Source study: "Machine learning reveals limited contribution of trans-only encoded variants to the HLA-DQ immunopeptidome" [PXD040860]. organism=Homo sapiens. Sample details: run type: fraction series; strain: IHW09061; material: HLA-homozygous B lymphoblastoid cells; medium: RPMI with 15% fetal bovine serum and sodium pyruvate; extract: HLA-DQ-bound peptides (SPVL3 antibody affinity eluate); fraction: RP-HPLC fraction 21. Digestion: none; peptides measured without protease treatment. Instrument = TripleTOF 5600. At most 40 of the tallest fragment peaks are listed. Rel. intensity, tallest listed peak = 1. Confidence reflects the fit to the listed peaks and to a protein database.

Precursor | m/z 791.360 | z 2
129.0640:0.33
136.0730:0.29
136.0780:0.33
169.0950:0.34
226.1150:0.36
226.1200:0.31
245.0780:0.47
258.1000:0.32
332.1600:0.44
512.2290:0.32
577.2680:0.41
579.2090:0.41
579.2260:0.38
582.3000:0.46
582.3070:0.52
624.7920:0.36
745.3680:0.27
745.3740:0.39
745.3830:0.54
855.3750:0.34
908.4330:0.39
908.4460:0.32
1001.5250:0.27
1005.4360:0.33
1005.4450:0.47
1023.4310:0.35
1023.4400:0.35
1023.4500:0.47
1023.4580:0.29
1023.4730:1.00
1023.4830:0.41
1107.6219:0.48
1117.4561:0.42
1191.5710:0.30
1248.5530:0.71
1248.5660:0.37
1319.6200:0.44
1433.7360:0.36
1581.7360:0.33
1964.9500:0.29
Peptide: PAYLHYYDPAGAED
Assignment confidence: firm
Competing matches: nothing close
Modified residues: none
Molecular formula: C73H96N16O24
Intensity explained: 37%
Bonds covered: 9 of 13
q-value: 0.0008
Protein: Pleckstrin (PLEK, P08567)
Precursor neutral mass: 1580.705 Da
Labelled peaks:
ion	m/z
imm Y	136.08
b2	169.10
PAG internal	226.12
y2-H2O	245.08
b3	332.16
b8 2+	512.23
HYYD internal	579.23
b5	582.30
b11 2+	624.79
b6	745.37
b7	908.43
b8-H2O	1005.45
b8	1023.46
b10	1191.57
b11	1248.57
b12	1319.62